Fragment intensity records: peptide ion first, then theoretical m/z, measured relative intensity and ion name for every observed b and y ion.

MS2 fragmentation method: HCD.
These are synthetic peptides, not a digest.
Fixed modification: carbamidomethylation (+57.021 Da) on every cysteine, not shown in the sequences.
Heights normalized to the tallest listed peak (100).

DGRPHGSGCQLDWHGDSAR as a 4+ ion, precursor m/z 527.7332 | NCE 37
- 175.119 : 36.04 [y1]
- 282.138 : 16.39 [b5(2+)]
- 310.649 : 8.89 [b6(2+)]
- 321.651 : 47.14 [y6(2+)]
- 329.157 : 25.78 [b3]
- 333.188 : 46.80 [y3]
- 354.165 : 7.12 [b7(2+)]
- 414.691 : 16.24 [y7(2+)]
- 462.691 : 13.18 [b9(2+)]
- 496.881 : 7.35 [y13(3+)]
- 505.237 : 100.00 [y5]
- 526.720 : 21.33 [b10(2+)]
- 563.268 : 16.39 [b5]
- 583.262 : 15.01 [b11(2+)]
- 620.290 : 8.24 [b6]
- 640.775 : 15.92 [b12(2+)]
- 642.295 : 51.51 [y6]
- 828.375 : 25.34 [y7]
- 924.374 : 10.26 [b9]
- 943.402 : 14.97 [y8]

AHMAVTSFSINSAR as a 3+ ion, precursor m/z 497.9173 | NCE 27
- 175.119 : 6.63 [y1]
- 209.103 : 11.38 [b2]
- 246.156 : 2.48 [y2]
- 280.661 : 6.54 [y5(2+)]
- 333.188 : 14.54 [y3]
- 340.144 : 7.78 [b3]
- 349.668 : 1.99 [b7(2+)]
- 397.711 : 3.23 [y7(2+)]
- 411.181 : 16.35 [b4]
- 447.231 : 99.66 [y4]
- 466.718 : 3.21 [b9(2+)]
- 510.249 : 30.10 [b5]
- 560.315 : 48.14 [y5]
- 611.297 : 14.26 [b6]
- 647.347 : 100.00 [y6]
- 698.329 : 19.43 [b7]
- 794.416 : 19.04 [y7]
- 845.397 : 6.26 [b8]
- 881.448 : 8.40 [y8]
- 932.429 : 9.83 [b9]

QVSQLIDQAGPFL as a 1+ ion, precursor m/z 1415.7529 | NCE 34
- 228.134 : 55.66 [b2]
- 279.170 : 31.52 [y2]
- 315.166 : 87.45 [b3]
- 376.223 : 97.66 [y3]
- 433.245 : 57.71 [y4]
- 443.225 : 65.82 [b4]
- 504.282 : 21.97 [y5]
- 556.309 : 100.00 [b5]
- 632.340 : 9.08 [y6]
- 669.393 : 26.22 [b6]
- 784.420 : 24.16 [b7]